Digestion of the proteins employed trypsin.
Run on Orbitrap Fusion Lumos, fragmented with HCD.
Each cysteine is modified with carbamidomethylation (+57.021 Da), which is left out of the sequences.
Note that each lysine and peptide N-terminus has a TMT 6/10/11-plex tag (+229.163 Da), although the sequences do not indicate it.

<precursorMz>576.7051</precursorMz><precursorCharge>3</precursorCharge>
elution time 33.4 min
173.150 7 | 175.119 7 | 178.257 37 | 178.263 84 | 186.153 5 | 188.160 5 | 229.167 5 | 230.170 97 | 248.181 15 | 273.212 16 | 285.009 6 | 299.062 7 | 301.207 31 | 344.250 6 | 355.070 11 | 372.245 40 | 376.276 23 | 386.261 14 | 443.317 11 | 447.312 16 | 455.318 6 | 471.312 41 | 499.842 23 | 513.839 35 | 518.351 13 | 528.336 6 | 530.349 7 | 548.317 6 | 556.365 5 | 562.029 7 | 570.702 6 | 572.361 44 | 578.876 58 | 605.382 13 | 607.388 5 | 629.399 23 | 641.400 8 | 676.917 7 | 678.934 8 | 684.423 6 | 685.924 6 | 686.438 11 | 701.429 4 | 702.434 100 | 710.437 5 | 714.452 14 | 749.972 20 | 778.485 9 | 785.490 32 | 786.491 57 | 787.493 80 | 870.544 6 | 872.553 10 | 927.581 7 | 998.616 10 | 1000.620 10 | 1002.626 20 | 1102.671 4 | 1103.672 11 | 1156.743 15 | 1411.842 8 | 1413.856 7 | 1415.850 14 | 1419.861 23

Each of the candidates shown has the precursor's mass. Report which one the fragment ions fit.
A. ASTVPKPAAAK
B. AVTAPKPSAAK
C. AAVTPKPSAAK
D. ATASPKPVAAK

Chosen: C (AAVTPKPSAAK). Matched b and y ions by option: 8 for A, 14 for B, 18 for C and 7 for D.

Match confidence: secure, 99%
Ion assignments: tag ion = 230.17, a(1) = 273.21, b(1) = 301.21, a(2) = 344.25, b(2) = 372.25, y(1) = 376.28, a(3) = 443.32, y(2) = 447.31, internal PK = 455.32, b(3) = 471.31, b(6) 2+ = 513.84, y(3) = 518.35, y(6) 2+ = 530.35, internal TPK = 556.37, prec-H2O 3+ = 570.70, b(4) = 572.36, y(7) 2+ = 578.88, y(4) = 605.38, y(8) 2+ = 629.40, b(9) 2+ = 641.40, b(10) 2+ = 676.92, y(9) 2+ = 678.93, y(5)-H2O = 684.42, y(5) = 702.43, internal PKPSA = 710.44, y(10) 2+ = 714.45, y(7) = 1156.74